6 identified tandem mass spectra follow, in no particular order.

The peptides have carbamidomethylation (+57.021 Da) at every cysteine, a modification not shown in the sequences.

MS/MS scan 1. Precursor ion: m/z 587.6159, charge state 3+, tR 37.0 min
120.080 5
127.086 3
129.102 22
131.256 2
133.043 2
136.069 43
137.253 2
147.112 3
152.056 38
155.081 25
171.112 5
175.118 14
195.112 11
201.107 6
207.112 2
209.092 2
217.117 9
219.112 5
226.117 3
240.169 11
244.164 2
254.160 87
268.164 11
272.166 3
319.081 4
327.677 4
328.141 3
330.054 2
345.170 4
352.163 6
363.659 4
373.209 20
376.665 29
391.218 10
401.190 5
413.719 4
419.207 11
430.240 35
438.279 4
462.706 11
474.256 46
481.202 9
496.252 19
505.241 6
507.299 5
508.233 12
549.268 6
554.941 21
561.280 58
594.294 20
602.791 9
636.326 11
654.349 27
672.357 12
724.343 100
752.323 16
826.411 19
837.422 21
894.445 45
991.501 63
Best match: RPHT(+79.97)PTPGIYMGRPT, high
Elemental formula: C74H118N23O23PS
Calculated monoisotopic mass: 1759.8229 Da
Precursor neutral mass: 1759.826 Da
Fragment annotation:
120.080 5 ?
127.086 3 int(PG-CO)
129.102 22 ?
131.256 2 ?
133.043 2 ?
136.069 43 ?
137.253 2 ?
147.112 3 ?
152.056 38 ?
155.081 25 int(PG)
171.112 5 int(GI)
175.118 14 ?
195.112 11 ?
201.107 6 ?
207.112 2 y4-NH3++
209.092 2 ?
217.117 9 y2+
219.112 5 ?
226.117 3 ?
240.169 11 ?
244.164 2 ?
254.160 87 b2+
268.164 11 int(PGI)
272.166 3 ?
319.081 4 int(HT(+79.97))
327.677 4 ?
328.141 3 ?
330.054 2 ?
345.170 4 int(MGR)
352.163 6 ?
363.659 4 ?
373.209 20 b3-H2O+
376.665 29 b6-H2O++
391.218 10 b3+
401.190 5 ?
413.719 4 b8-H3PO4++
419.207 11 ?
430.240 35 y4+
438.279 4 ?
462.706 11 b8++
474.256 46 b4-H3PO4+
481.202 9 ?
496.252 19 y9++
505.241 6 ?
507.299 5 ?
508.233 12 int(YMGR)
549.268 6 ?
554.941 21 ?
561.280 58 y5+
594.294 20 ?
602.791 9 ?
636.326 11 ?
654.349 27 ?
672.357 12 b6-H3PO4+
724.343 100 y6+
752.323 16 b6-H2O+
826.411 19 ?
837.422 21 y7+
894.445 45 y8+
991.501 63 y9+

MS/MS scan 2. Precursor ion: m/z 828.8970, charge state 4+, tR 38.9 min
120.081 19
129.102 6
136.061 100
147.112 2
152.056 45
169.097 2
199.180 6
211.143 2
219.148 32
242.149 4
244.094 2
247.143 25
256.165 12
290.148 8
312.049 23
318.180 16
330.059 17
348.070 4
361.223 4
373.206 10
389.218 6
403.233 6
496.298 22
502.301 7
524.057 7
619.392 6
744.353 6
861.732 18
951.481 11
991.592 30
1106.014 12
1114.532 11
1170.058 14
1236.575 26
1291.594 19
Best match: VFAALIQDQS(+79.97)EEEEEEEKHPPKPAKPEK, fairly high
Elemental formula: C142H223N36O53P
Calculated monoisotopic mass: 3311.5599 Da
Precursor neutral mass: 3311.559 Da
Fragment annotation:
120.081 19 F immonium
129.102 6 y1-H2O+
136.061 100 ?
147.112 2 y1+
152.056 45 ?
169.097 2 ?
199.180 6 ?
211.143 2 ?
219.148 32 a2+
242.149 4 y4-H2O++
244.094 2 ?
247.143 25 b2+
256.165 12 int(AAL)
290.148 8 int(FAA)
312.049 23 ?
318.180 16 b3+
330.059 17 ?
348.070 4 ?
361.223 4 a4+
373.206 10 y3+
389.218 6 b4+
403.233 6 int(FAAL)
496.298 22 y9++
502.301 7 b5+
524.057 7 ?
619.392 6 int(PPKPAK)
744.353 6 ?
861.732 18 ?
951.481 11 y16++
991.592 30 y9+
1106.014 12 ?
1114.532 11 ?
1170.058 14 ?
1236.575 26 y21-H3PO4++
1291.594 19 ?

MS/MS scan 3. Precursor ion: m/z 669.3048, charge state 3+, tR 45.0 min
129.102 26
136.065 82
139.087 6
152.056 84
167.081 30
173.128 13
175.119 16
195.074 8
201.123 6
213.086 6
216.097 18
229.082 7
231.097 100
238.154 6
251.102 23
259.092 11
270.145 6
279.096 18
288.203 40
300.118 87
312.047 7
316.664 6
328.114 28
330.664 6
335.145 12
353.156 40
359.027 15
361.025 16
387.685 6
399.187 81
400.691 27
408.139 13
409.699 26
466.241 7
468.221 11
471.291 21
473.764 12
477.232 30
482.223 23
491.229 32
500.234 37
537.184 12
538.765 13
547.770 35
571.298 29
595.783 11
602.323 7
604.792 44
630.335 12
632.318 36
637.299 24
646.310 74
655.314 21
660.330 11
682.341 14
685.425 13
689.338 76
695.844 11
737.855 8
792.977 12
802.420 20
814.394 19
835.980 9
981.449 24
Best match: TNHIGHTGYLNTVTVS(+79.97)PD, high
Elemental formula: C83H129N24O32P
Calculated monoisotopic mass: 2004.8942 Da
Precursor neutral mass: 2004.893 Da
Fragment annotation:
129.102 26 ?
136.065 82 ?
139.087 6 ?
152.056 84 ?
167.081 30 ?
173.128 13 int(TV-CO)
175.119 16 ?
195.074 8 ?
201.123 6 int(TV)
213.086 6 y2-H2O+
216.097 18 b2+
229.082 7 ?
231.097 100 y2+
238.154 6 ?
251.102 23 ?
259.092 11 ?
270.145 6 ?
279.096 18 ?
288.203 40 ?
300.118 87 y3-H3PO4+
312.047 7 ?
316.664 6 ?
328.114 28 ?
330.664 6 b6++
335.145 12 b3-H2O+
353.156 40 b3+
359.027 15 ?
361.025 16 ?
387.685 6 ?
399.187 81 y4-H3PO4+
400.691 27 b8-H2O++
408.139 13 ?
409.699 26 b8++
466.241 7 b4+
468.221 11 ?
471.291 21 ?
473.764 12 ?
477.232 30 ?
482.223 23 b9-H2O++
491.229 32 b9++
500.234 37 y5-H3PO4+
537.184 12 ?
538.765 13 b10-H2O++
547.770 35 b10++
571.298 29 ?
595.783 11 b11-H2O++
602.323 7 ?
604.792 44 b11++
630.335 12 ?
632.318 36 ?
637.299 24 ?
646.310 74 b12-H2O++
655.314 21 b12++
660.330 11 ?
682.341 14 ?
685.425 13 ?
689.338 76 ?
695.844 11 b13-H2O++
737.855 8 ?
792.977 12 ?
802.420 20 ?
814.394 19 y8-H3PO4+
835.980 9 ?
981.449 24 b9+

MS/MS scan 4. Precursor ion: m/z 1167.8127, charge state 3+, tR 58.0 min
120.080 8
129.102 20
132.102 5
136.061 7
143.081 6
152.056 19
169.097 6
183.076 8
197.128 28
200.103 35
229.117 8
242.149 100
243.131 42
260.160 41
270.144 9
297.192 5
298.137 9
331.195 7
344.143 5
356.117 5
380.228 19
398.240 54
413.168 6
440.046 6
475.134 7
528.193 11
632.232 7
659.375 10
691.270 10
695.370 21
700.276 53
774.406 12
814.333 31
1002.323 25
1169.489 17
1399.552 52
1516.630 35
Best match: KPATPAEDDEDDDIDLFGS(+79.97)DNEEEDKEAAQL, fairly high
Elemental formula: C141H214N35O67P
Calculated monoisotopic mass: 3500.4152 Da
Precursor neutral mass: 3500.416 Da
Fragment annotation:
120.080 8 F immonium
129.102 20 ?
132.102 5 y1+
136.061 7 ?
143.081 6 int(AA)
152.056 19 ?
169.097 6 int(PA)
183.076 8 ?
197.128 28 ?
200.103 35 int(AQ)
229.117 8 int(DI)
242.149 100 y2-H2O+
243.131 42 y2-NH3+
260.160 41 y2+
270.144 9 int(PAT)
297.192 5 b3+
298.137 9 int(PAE)
331.195 7 y3+
344.143 5 int(DDI)
356.117 5 ?
380.228 19 b4-H2O+
398.240 54 b4+
413.168 6 int(PAED)
440.046 6 ?
475.134 7 ?
528.193 11 int(PAEDD)
632.232 7 ?
659.375 10 y6+
691.270 10 b13-H2O++
695.370 21 b7+
700.276 53 b13++
774.406 12 y7+
814.333 31 b15++
1002.323 25 ?
1169.489 17 b11+
1399.552 52 b13+
1516.630 35 y14-H3PO4+

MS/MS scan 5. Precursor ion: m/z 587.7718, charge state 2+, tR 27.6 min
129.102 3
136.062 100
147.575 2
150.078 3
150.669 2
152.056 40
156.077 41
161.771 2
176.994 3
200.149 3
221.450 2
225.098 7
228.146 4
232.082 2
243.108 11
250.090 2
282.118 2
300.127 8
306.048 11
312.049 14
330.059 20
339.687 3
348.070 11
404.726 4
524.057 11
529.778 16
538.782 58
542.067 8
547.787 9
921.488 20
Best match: RAPS(+79.97)VANVGSH, high
Elemental formula: C45H76N17O18P
Calculated monoisotopic mass: 1173.5292 Da
Precursor neutral mass: 1173.529 Da
Fragment annotation:
129.102 3 ?
136.062 100 ?
147.575 2 ?
150.078 3 ?
150.669 2 ?
152.056 40 ?
156.077 41 y1+
161.771 2 ?
176.994 3 ?
200.149 3 a2+
221.450 2 ?
225.098 7 y2-H2O+
228.146 4 b2+
232.082 2 ?
243.108 11 y2+
250.090 2 ?
282.118 2 y3-H2O+
300.127 8 y3+
306.048 11 ?
312.049 14 ?
330.059 20 ?
339.687 3 b7-H3PO4++
348.070 11 ?
404.726 4 ?
524.057 11 ?
529.778 16 ?
538.782 58 precursor-H3PO4++
542.067 8 ?
547.787 9 ?
921.488 20 b10-H3PO4+

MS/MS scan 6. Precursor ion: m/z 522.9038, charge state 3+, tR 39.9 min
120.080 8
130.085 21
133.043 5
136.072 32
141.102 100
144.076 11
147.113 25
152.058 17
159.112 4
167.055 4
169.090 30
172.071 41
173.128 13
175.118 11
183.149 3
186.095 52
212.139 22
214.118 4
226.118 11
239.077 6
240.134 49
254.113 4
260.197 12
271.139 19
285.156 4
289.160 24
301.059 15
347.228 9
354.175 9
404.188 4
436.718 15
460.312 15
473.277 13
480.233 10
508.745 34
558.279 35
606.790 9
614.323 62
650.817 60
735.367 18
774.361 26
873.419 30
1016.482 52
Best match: S(+79.97)VANVGSHCDLSLK, high
Elemental formula: C61H104N19O25PS
Calculated monoisotopic mass: 1565.6909 Da
Precursor neutral mass: 1565.690 Da
Fragment annotation:
120.080 8 ?
130.085 21 y1-NH3+
133.043 5 C(cam) immonium
136.072 32 ?
141.102 100 ?
144.076 11 ?
147.113 25 y1+
152.058 17 ?
159.112 4 ?
167.055 4 ?
169.090 30 ?
172.071 41 ?
173.128 13 ?
175.118 11 ?
183.149 3 ?
186.095 52 ?
212.139 22 ?
214.118 4 int(NV)
226.118 11 ?
239.077 6 a2+
240.134 49 b3-H3PO4+
254.113 4 ?
260.197 12 y2+
271.139 19 int(NVG)
285.156 4 int(VAN)
289.160 24 ?
301.059 15 ?
347.228 9 y3+
354.175 9 b4-H3PO4+
404.188 4 ?
436.718 15 y7++
460.312 15 y4+
473.277 13 ?
480.233 10 y8++
508.745 34 y9++
558.279 35 y10++
606.790 9 y11-NH3++
614.323 62 ?
650.817 60 y12++
735.367 18 y6+
774.361 26 ?
873.419 30 ?
1016.482 52 y9+

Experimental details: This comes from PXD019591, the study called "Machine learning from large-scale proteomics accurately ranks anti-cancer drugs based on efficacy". Organism of origin: Homo sapiens. Digestion of the proteins employed trypsin. Source instrument: Q Exactive Plus.